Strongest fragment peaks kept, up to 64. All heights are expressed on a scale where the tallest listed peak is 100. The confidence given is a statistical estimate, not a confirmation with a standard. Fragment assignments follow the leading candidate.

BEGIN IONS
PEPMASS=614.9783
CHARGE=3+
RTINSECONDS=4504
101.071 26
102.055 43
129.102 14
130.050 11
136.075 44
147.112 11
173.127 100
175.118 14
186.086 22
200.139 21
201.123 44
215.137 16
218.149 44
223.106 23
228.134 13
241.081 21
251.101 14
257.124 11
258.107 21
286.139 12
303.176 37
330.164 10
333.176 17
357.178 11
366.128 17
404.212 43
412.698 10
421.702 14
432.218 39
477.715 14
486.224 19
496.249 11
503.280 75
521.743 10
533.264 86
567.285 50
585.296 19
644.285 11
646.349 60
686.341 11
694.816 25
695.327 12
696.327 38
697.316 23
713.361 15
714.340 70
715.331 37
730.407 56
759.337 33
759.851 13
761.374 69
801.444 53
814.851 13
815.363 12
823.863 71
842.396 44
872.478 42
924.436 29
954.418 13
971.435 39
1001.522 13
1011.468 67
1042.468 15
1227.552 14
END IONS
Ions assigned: 101.071: Imm-Q; 102.055: a1; 129.102: y1-H2O; 147.112: y1; 186.086: internal-AN; 200.139: y2-H2O; 201.123: y2-NH3; 215.137: a2; 218.149: y2; 228.134: internal-NI; 257.124: internal-AAN; 258.107: internal-EQ; 286.139: internal-VAD; 333.176: y3; 404.212: y4; 412.698: b7-H2O^2+; 421.702: b7^2+; 477.715: b8-NH3^2+; 486.224: b8^2+; 496.249: b4-H2O; 503.280: y5; 521.743: b9^2+; 567.285: b5-H2O; 585.296: b5; 686.341: a6; 696.327: b6-H2O; 697.316: b6-NH3; 714.340: b6; 730.407: y7; 801.444: y8; 842.396: b7; 872.478: y9; 954.418: b8-NH3; 971.435: b8; 1001.522: y10; 1042.468: b9; 1227.552: b11
Candidate: EIRDAEQEAANIVADAK
Conf.: near certain, 99%
Modifications: none; Molecular formula: C76H127N23O30; Precursor error: +0.6 ppm; Organism: Blautia producta; Observed mass: 1841.913 Da; Order not shown by the fragments: E1-A5

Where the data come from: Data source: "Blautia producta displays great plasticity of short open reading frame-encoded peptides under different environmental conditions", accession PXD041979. Sample species: Blautia producta ATCC 27340 = DSM 2950. Protease used: trypsin. Fragmentation technique: HCD.